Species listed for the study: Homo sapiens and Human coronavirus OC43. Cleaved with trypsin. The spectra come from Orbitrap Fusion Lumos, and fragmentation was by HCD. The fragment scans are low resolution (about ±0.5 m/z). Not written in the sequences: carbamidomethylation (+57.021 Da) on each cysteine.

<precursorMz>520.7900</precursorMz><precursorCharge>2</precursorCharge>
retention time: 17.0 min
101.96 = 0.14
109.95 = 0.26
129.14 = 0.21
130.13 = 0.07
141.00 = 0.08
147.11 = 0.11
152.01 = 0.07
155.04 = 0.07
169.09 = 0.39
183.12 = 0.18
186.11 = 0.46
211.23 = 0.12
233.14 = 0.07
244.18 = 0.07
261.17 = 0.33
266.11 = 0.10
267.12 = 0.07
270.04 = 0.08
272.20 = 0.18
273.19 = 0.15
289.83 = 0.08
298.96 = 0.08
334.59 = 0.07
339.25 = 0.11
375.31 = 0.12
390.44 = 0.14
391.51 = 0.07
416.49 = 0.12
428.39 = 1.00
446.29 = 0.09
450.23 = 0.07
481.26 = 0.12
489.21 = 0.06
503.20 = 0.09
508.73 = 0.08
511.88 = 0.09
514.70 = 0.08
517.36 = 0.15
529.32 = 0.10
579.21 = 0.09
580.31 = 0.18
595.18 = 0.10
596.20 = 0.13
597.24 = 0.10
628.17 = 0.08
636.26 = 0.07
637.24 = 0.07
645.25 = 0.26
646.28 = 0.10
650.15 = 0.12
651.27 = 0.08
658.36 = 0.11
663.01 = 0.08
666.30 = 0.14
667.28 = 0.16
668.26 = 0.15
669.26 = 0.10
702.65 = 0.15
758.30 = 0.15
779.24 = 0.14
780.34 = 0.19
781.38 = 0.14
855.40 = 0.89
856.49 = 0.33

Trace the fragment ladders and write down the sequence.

The precursor has m/z 520.7900 and charge 2+, which gives a neutral mass of 1039.565 Da.

y ladder, read from the C-terminal end, beginning with water plus a proton (19.018):
y1 147.11: +128.09 = K/Q
y3 375.31: +228.20 = possibly D + L/I, or E + V, or M + P, or N + N (order not shown)
y4 446.29: +70.98 = A
y5 517.36: +71.07 = A
y6 645.25: +127.89 = K/Q
y7 758.30: +113.05 = L/I
y8 855.40: +97.10 = P
Difference between MH+ and the last y ion: 185.17 = possibly A + N, or G + K/Q (order not shown)

b ladder, starting at 1.007 for a proton, read from the N-terminus:
b2 186.11: +185.10 = possibly A + N, or G + K/Q (order not shown)
b? 595.18: +409.07 = a stretch of undetermined residues
b? 666.30: +71.12 = A
Taking water and the last b ion from MH+ leaves 356.26 = a stretch of undetermined residues

These singly charged ions give only part of the sequence: (185.10 Da)PL(K/Q)AA(228.20 Da)(K/Q). L = Leu or Ile.

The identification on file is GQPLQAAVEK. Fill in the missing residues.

185.10 = GQ (calculated 185.080)
228.20 = VE (calculated 228.111)
Peptide mass: 1039.566 Da (calculated).

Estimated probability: 99%
Fragment ions: y1 (147.11); b2-NH3 (169.09); b2 (186.11); b3-NH3 (266.11); y3 (375.31); y8^2 (428.39); y4 (446.29); precursor-H2O^2 (511.88); y5 (517.36); b6 (595.18); y6 (645.25); y6+i (646.28); b7 (666.30); y7 (758.30); y8 (855.40); y8+i (856.49)